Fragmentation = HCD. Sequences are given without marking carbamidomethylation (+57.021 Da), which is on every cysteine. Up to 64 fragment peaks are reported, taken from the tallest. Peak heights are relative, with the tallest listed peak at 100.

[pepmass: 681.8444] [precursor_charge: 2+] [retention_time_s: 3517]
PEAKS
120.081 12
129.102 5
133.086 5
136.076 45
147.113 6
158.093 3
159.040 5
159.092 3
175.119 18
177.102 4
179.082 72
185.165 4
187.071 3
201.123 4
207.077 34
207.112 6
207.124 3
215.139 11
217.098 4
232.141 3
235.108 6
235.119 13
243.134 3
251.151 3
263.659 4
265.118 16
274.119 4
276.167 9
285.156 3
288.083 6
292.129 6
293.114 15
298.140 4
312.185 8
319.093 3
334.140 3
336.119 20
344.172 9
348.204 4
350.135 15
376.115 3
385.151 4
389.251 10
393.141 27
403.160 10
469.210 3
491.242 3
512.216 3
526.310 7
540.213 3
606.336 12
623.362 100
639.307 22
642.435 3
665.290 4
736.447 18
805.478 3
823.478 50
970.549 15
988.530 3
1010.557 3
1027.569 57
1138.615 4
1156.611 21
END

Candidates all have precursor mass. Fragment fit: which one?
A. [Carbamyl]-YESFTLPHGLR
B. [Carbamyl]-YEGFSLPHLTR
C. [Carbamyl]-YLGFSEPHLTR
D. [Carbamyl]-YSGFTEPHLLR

Result: B, [Carbamyl]-YEGFSLPHLTR.

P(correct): 0.99
Ion assignments: immonium F (120.081), immonium Y (136.076), y1-NH3 (158.093), y1 (175.119), a1 (179.082), EG internal (187.071), SL internal (201.123), b1 (207.077), FS-CO internal (207.112), PH-CO internal (207.124), LT internal (215.139), FS-H2O internal (217.098), FS internal (235.108), PH internal (235.119), HL internal (251.151), GFS-H2O internal (274.119), y2 (276.167), GFS internal (292.129), y5^2 (312.185), EGF internal (334.140), b2 (336.119), LPH internal (348.204), y3 (389.251), b3 (393.141), a4 (512.216), y4 (526.310), b4 (540.213), y5-NH3 (606.336), y5 (623.362), y6 (736.447), y7 (823.478), y8 (970.549), y9 (1027.569), y10 (1156.611)